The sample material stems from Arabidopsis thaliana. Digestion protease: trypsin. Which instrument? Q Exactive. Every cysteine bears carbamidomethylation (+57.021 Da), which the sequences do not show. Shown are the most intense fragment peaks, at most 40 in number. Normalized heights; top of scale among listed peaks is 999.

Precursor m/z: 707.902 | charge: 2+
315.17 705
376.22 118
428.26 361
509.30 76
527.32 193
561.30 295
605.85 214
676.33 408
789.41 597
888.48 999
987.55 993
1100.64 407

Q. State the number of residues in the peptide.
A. 15 residues in total.

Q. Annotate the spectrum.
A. 315.17 [b3]; 376.22 [y4]; 428.26 [b4]; 509.30 [b5-H2O]; 527.32 [b5]; 561.30 [y7]; 605.85 [y13-H2O++]; 676.33 [y8]; 789.41 [y9]; 888.48 [y10]; 987.55 [y11]; 1100.64 [y12]

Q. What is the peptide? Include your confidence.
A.
- SVQIVVIDGGATAGK	confident, 99%